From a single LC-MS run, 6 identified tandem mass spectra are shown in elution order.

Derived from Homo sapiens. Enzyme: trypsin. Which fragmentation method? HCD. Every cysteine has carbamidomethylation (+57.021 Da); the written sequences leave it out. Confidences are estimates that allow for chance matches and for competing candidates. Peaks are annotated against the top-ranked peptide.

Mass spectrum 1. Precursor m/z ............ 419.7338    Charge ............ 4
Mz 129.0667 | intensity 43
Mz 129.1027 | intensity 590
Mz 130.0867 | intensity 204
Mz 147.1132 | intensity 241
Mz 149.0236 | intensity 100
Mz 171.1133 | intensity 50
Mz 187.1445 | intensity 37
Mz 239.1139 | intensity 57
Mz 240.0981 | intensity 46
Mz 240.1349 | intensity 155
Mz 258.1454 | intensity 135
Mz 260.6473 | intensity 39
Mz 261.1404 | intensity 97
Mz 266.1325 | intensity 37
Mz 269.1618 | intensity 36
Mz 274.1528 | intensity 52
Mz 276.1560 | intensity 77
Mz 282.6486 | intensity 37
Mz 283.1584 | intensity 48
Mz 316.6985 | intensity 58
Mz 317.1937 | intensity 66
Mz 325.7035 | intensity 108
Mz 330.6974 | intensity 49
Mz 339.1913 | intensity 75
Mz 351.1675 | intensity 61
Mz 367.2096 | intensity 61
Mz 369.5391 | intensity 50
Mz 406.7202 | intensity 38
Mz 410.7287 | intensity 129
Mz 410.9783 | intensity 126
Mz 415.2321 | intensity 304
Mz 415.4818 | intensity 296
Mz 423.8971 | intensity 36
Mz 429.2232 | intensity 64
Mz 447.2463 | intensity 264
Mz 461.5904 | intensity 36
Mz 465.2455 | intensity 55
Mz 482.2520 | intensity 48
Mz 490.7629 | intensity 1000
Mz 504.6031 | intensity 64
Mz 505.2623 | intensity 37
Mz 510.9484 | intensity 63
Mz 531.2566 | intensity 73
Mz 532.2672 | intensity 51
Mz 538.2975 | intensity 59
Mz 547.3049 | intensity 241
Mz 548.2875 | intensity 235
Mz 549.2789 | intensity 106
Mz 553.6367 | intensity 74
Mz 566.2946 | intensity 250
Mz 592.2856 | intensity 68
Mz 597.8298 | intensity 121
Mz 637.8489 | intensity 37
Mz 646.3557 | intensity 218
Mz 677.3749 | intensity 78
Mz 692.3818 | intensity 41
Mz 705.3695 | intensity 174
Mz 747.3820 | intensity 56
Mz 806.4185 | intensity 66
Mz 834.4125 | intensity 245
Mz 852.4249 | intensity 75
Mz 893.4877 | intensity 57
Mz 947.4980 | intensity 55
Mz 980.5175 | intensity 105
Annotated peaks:
mz,ion
893.49,y7
447.25,y7++
980.52,y8 +S
490.76,y8++
547.30,y9++ +L
597.83,y10++ +T
646.36,y11++ +P
482.25,y8-NH3++
538.30,y9-H2O++
239.11,b2-H2O
240.10,b2-NH3
367.21,b3-H2O
465.25,b4-NH3
566.29,b5-NH3
283.16,b5-H2O++
415.23,precursor-H2O++++
415.48,precursor-H2O++++ iso1
Proposed peptide: QQKPTLSGQ[Deamidated]RFKTR
Match confidence: 0.90

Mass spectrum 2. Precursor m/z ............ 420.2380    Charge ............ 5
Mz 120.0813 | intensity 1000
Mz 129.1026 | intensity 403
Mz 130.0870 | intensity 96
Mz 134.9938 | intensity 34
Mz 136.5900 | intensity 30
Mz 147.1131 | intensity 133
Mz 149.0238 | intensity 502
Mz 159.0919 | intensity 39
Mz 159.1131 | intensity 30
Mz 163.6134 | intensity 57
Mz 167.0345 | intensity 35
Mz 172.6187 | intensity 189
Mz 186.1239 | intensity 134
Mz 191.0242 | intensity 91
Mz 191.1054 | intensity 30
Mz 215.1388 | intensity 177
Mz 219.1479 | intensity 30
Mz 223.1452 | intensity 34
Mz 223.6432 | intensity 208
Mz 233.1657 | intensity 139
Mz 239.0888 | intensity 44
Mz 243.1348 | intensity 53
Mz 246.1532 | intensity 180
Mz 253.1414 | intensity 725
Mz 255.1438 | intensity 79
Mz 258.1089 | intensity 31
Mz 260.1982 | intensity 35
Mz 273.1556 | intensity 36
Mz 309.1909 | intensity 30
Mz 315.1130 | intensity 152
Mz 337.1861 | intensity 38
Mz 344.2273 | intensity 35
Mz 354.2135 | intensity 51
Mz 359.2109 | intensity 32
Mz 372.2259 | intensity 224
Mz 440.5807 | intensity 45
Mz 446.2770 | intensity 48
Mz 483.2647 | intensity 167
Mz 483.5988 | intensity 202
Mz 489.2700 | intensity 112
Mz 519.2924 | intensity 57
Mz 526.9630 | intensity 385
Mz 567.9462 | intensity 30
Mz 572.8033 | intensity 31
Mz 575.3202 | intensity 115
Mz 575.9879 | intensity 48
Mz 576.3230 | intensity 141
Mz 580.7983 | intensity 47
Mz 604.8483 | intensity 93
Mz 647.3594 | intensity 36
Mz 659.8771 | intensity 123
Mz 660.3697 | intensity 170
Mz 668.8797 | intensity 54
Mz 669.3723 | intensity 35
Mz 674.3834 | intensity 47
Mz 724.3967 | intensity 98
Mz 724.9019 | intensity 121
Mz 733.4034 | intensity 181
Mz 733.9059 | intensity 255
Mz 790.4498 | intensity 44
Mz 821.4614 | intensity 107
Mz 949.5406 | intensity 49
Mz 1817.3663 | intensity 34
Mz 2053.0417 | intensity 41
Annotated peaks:
mz,ion
147.11,y1 +K
260.20,y2 +L
446.28,y3 +W
223.64,y3++
575.32,y4 +E
674.38,y5 +V
821.46,y6 +F
949.54,y7 +K
604.85,y9++ +MK
668.88,y10++ +Q
733.40,y11++ +E
489.27,y11+++
526.96,y12+++ +L
575.99,y13+++ +F
186.12,b2 +GK
273.16,b3 +S
372.23,b4 +V
519.29,b5 +F
129.10,y1-H2O
130.09,y1-NH3
659.88,y10-H2O++
660.37,y10-NH3++
724.40,y11-H2O++
255.14,b3-H2O
354.21,b4-H2O
344.23,a4
215.14,internal LE-CO
243.13,internal LE
258.11,internal EQ
120.08,F immonium
159.09,W immonium
724.90,y11-H2O++ iso1
733.91,y11++ iso1
Proposed peptide: GKSVFLEQMKKFVEWLK
Match confidence: 0.99

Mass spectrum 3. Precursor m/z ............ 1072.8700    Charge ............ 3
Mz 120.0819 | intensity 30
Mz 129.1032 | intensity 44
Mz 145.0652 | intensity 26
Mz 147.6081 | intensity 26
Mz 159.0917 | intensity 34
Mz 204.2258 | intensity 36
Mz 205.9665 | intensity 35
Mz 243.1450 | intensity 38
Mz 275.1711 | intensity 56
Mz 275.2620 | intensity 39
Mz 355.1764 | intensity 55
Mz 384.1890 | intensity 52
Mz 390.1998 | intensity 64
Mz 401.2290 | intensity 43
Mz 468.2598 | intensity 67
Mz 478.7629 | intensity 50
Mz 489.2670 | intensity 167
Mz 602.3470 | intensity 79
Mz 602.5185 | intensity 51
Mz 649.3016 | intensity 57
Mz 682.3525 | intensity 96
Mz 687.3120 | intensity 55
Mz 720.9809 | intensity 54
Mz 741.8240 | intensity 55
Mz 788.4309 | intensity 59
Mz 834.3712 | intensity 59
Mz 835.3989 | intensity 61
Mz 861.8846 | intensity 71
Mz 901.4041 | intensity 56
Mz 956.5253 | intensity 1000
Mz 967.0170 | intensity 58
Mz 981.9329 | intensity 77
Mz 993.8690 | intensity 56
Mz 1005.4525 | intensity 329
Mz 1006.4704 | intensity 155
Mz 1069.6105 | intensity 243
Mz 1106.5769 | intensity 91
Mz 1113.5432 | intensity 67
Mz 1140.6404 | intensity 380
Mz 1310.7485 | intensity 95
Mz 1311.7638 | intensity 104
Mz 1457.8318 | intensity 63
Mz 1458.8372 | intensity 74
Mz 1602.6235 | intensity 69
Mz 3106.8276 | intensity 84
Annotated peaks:
mz,ion
275.17,y2 +QK
390.20,y3 +D
489.27,y4 +V
602.35,y5 +I
788.43,y6 +W
956.53,y8 +PA
478.76,y8++
1069.61,y9 +L
1140.64,y10 +A
1310.75,y12 +GI
1457.83,y13 +F
243.15,b2 +KN
687.31,b5 +WEE
834.37,b6 +F
1005.45,b8 +GN
981.93,b18++
129.10,y1-H2O
741.82,b13-NH3++
401.23,a3
355.18,internal PAW
468.26,internal LPAW
682.35,internal PAWIVD
120.08,F immonium
159.09,W immonium
1458.84,y13 iso1
Proposed peptide: KNWEEFGNPDGPQATSFGIALPAWIVDQK picked at isotope +1
Match confidence: 0.90

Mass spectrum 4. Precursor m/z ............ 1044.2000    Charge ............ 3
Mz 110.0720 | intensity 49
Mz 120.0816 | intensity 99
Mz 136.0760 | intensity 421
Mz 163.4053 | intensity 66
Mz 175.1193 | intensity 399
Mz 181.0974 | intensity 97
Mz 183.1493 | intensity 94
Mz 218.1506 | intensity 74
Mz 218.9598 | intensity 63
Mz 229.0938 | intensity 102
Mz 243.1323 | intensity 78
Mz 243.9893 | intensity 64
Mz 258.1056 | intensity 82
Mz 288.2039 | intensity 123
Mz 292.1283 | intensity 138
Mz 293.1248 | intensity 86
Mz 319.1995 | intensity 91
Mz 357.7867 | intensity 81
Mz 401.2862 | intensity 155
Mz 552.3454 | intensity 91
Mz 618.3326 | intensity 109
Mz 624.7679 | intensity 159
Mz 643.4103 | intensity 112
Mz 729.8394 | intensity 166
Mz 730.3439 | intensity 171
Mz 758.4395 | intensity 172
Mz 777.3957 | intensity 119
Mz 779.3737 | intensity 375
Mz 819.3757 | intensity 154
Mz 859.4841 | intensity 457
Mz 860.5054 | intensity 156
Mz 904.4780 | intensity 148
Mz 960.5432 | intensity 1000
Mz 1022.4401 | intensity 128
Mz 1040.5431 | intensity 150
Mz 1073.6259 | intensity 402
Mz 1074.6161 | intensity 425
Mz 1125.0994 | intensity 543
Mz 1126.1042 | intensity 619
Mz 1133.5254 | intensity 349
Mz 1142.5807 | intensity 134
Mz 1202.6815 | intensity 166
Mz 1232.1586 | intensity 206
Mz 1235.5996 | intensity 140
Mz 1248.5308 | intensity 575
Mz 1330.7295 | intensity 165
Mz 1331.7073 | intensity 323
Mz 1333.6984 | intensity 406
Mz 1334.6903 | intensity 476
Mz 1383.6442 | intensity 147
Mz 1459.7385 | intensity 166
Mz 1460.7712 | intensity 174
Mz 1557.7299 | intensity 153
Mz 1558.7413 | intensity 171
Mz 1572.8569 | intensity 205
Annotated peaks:
mz,ion
175.12,y1 +R
288.20,y2 +I
401.29,y3 +L
643.41,y5 +EI
758.44,y6 +D
859.48,y7 +T
960.54,y8 +T
1073.63,y9 +L
1330.73,y11 +EQ
1459.74,y12 +E
1572.86,y13 +L
819.38,b7
1248.53,b10 +WQD
624.77,b10++
729.84,b12++ +PL
1557.73,b13 +V
779.37,b13++
243.13,internal LE
120.08,F immonium
730.34,b12++ iso1
1558.74,b13 iso1
Proposed peptide: SSRPEFDWQDPLVLEEQLTTDEILIR picked at isotope +1
Match confidence: 0.85

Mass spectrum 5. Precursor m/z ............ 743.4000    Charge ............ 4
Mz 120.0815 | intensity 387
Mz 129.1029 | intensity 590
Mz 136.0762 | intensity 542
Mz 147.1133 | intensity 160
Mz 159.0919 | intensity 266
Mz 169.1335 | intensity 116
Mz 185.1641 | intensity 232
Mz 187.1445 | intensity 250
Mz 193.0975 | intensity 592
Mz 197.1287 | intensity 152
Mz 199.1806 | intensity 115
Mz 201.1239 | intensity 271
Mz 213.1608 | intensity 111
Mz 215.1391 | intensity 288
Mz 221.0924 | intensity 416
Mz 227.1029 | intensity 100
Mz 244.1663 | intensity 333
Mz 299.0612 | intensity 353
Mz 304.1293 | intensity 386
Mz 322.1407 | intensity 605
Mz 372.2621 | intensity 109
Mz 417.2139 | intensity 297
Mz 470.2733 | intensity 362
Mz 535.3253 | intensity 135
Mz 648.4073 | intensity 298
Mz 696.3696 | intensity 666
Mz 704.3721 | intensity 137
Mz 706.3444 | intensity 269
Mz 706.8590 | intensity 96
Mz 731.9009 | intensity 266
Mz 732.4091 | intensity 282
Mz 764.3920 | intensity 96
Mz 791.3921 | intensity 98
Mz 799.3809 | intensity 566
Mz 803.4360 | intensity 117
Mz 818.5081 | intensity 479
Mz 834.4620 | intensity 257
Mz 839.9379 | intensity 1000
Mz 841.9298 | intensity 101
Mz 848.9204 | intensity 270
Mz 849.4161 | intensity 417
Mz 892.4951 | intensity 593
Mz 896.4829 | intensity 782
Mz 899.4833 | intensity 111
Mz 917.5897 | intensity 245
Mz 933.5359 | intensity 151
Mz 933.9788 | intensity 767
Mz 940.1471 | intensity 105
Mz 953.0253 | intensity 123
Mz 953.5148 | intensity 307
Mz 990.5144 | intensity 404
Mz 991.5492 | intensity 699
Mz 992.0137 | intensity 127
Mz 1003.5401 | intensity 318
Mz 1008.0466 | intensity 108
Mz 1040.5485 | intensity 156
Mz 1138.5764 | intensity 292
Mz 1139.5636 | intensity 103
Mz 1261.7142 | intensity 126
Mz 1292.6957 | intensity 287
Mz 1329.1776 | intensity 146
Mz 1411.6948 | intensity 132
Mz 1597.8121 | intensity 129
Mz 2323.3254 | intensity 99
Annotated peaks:
mz,ion
147.11,y1 +K
704.37,y5
803.44,y6 +V
1138.58,y9 +M[Oxidation]ST
1411.69,y12 +SSV
706.34,y12++
799.38,y13++ +W
848.92,y14++ +V
933.98,y16++ +GI
990.51,y17++ +I
470.27,b4
696.37,b6 +PE
892.50,b8 +PV
991.55,b9 +V
129.10,y1-H2O
159.09,W immonium
849.42,y14++ iso1
Proposed peptide: KNNIPEPVVIGIVWSSVM[Oxidation]STVEWNKK
Match confidence: 0.90

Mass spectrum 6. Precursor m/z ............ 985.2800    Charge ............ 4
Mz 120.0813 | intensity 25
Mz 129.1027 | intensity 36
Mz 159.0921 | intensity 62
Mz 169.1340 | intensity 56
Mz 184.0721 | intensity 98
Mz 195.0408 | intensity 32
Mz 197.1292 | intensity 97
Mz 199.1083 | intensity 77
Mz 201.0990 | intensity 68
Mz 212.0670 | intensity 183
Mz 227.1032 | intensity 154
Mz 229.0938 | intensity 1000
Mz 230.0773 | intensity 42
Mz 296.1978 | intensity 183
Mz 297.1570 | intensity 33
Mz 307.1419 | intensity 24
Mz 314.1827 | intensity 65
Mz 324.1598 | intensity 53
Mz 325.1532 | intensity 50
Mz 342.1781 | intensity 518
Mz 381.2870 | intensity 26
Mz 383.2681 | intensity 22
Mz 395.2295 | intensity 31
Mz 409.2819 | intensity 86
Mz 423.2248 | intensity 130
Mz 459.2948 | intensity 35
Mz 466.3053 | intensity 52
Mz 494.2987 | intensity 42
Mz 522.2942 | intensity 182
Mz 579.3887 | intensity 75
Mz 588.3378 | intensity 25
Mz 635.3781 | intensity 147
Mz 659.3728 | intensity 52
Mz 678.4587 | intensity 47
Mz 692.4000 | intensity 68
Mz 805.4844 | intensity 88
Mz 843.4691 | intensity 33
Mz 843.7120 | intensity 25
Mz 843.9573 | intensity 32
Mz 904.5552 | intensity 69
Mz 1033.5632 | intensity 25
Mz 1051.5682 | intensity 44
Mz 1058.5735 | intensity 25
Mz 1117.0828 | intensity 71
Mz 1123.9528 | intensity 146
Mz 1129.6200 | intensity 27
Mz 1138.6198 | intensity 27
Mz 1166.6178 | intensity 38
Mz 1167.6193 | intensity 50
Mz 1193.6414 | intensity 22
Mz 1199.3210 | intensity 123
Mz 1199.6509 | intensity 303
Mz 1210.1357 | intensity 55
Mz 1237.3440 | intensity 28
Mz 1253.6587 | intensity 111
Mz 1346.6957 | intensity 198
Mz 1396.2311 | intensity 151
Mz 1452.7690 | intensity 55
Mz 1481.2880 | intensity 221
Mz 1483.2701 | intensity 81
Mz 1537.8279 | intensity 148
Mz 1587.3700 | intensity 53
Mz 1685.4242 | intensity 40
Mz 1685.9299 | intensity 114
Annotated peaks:
mz,ion
459.29,y4
588.34,y5 +E
659.37,y6 +A
1129.62,y10
1685.93,y14
843.47,y14++
1051.57,y18++
1117.08,y19++ +M
1166.62,y20++ +V
1210.14,y21++ +S
1253.66,y22++ +S
1346.70,y23++ +W
1396.23,y24++ +V
1452.77,y25++ +I
1481.29,y26++ +G
1537.83,y27++ +I
1587.37,y28++ +V
1058.57,y28+++
1685.42,y30++ +PV
1123.95,y30+++
1199.32,y32+++ +PE
229.09,b2 +NN
342.18,b3 +I
1033.56,b10
129.10,y1-H2O
212.07,b2-NH3
325.15,b3-NH3
201.10,a2
314.18,a3
169.13,internal PV-CO
197.13,internal PV
199.11,internal PE-CO
227.10,internal PE
296.20,internal PVV
324.16,internal PEP
383.27,internal VIGI
409.28,internal PVVI
423.22,internal PEPV
466.31,internal PVVIG
522.29,internal PEPVV
579.39,internal PVVIGI
635.38,internal PEPVVI
159.09,W immonium
1199.65,y32+++ iso1
Proposed peptide: NNIPEPVVIGIVWSSVMSTVEWNKKEELVAEQAIK picked at isotope +1
Match confidence: 0.90